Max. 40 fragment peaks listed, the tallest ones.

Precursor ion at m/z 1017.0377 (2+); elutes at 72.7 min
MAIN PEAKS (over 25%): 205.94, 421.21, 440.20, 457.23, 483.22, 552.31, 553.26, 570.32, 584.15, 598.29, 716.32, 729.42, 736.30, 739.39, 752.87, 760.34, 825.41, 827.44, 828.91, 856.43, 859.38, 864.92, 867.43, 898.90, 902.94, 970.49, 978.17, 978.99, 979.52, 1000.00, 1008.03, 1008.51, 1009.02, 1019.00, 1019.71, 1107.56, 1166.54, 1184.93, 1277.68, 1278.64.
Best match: QTNIIWAVFC[Carbamidomethyl]AGNVIAQK
Est. probability: 90%
Alternatives: none
Modified residues: carbamidomethylation on C10; Molecular formula: C92H145N25O25S; Theoretical neutral mass: 2032.0564 Da; Precursor mass error: +2.2 ppm; Cleavages seen: 6 of 17; Stretches of unproven order: Q1-I4, F9-A11, G12-K18
Annotation: 457.23 = b4; 552.31 = b5-H2O; 570.32 = b5; 729.42 = y7; 739.39 = b6-NH3; 827.44 = b7; 1008.03 = prec-H2O++; 1008.51 = prec-NH3++; 1107.56 = y10; 1277.68 = y12

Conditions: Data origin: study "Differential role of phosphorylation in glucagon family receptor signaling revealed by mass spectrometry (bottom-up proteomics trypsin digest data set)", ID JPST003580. The sample analysed here came from Homo sapiens. Experimental condition: strain: FreeStyle 293-F; material: cells; treatment: biotinylated GCGR agonist; dose: 1 µM; time: 10 min. The digest was prepared with trypsin.